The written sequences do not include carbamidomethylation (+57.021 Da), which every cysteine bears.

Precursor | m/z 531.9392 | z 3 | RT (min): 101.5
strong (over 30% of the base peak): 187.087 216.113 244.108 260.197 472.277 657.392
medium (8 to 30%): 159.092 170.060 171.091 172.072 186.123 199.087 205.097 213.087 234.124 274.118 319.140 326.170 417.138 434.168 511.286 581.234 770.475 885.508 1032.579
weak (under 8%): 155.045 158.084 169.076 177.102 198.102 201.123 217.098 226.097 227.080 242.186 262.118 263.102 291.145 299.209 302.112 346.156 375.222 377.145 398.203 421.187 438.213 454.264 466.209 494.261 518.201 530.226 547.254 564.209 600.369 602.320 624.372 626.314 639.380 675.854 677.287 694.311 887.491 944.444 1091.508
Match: GWFGNFDIGKPDLK - almost certain, 99%
Modified residues: none
Precursor error: -1.9 ppm
Backbone bonds with an ion: 10 of 13
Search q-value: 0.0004
Source protein: Fucoxanthin chlorophyll a/c light-harvesting protein, major type (Lhcf7, B8BX93)
Residues the ladder does not order: G1-W2, G4-N5, L13-K14
Peak assignments: 260.197 = y(2) +LK | 375.222 = y(3) +D | 472.277 = y(4) +P | 600.369 = y(5) +K | 657.392 = y(6) +G | 770.475 = y(7) +I | 885.508 = y(8) +D | 1032.579 = y(9) +F | 602.320 = y(11)²⁺ +GN | 675.854 = y(12)²⁺ +F | 244.108 = b(2) +GW | 242.186 = y(2)-H2O | 454.264 = y(4)-H2O | 639.380 = y(6)-H2O | 226.097 = b(2)-H2O | 216.113 = a(2) | 172.072 = GN internal | 177.102 = FG-CO internal | 186.123 = GK internal | 205.097 = FG internal | 213.087 = PD internal | 234.124 = NF-CO internal | 262.118 = NF internal | 263.102 = FD internal | 299.209 = IGK internal | 319.140 = FGN internal | 326.170 = PDL internal | 377.145 = NFD internal | 398.203 = GKPD internal | 434.168 = GNFD internal | 466.209 = FGNF internal | 159.092 = immonium W

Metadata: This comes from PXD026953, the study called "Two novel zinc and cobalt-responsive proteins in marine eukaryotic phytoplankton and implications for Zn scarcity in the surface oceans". Conditions of this sample: organism: Thalassiosira pseudonana; strain: CCMP1335; material: whole cells; treatment: cobalt added (no zinc); time: log phase; medium: EDTA-buffered trace metal seawater medium. Proteins were digested with trypsin. Source instrument: Q Exactive.